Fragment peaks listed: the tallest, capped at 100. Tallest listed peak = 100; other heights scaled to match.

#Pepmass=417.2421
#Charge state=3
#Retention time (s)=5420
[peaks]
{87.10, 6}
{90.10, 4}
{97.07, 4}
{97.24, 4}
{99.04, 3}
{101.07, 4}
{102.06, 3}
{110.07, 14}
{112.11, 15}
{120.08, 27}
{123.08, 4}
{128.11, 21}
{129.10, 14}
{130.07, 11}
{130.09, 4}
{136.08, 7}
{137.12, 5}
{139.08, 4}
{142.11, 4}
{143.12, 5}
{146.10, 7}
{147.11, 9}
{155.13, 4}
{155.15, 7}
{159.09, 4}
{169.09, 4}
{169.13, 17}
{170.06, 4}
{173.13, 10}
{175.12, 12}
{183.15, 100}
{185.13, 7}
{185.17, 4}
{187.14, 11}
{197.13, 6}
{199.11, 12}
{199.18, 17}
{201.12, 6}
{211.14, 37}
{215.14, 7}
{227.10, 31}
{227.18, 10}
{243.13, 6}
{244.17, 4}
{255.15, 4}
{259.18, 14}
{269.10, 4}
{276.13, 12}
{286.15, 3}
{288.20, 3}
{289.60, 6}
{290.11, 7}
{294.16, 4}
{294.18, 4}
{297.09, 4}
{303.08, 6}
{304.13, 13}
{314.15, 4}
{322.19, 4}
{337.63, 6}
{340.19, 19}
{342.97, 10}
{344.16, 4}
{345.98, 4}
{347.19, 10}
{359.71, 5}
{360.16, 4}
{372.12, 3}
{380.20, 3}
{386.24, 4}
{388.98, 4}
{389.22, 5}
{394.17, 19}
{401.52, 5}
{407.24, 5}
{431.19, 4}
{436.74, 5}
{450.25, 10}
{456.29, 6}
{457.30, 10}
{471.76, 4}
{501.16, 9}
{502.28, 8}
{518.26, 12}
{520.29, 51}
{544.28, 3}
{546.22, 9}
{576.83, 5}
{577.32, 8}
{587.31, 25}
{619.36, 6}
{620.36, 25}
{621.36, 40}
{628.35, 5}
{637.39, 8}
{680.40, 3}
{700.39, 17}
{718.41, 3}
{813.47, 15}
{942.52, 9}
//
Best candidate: PLPEIIHQFR (confidence 99%)
Mods: none
Elemental formula: C59H92N16O14
Matched intensity: 37%
Bond coverage: 9 of 9
Protein: Dolichyl-diphosphooligosaccharide--protein glycosyltransferase subunit 2 (OstDelta, Q7K110)
Location: 521-530
Measured neutral mass: 1248.704 Da
Termini: one end was not made by the enzyme
Residues whose order the peaks leave open: none
Interpreted peaks:
101.07 → immonium Q
102.06 → immonium E
110.07 → immonium H
120.08 → immonium F
175.12 → y1
183.15 → a2
211.14 → b2
294.16 → y4^2
322.19 → y2
340.19 → LPE internal
347.19 → y8^3
407.24 → y6^2
450.25 → y3
471.76 → y7^2
520.29 → y8^2
576.83 → y9^2
587.31 → y4
700.39 → y5
813.47 → y6
942.52 → y7

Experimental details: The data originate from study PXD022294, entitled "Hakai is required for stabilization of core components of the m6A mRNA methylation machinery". organism=Drosophila melanogaster. Recorded for this sample: strain: S2R+; material: cells; silac mix: Hakai knockdown (heavy) vs lacZ control knockdown (light), forward. The digesting enzyme was trypsin. The measurements used Q Exactive Plus as the mass spectrometer and HCD for fragmentation.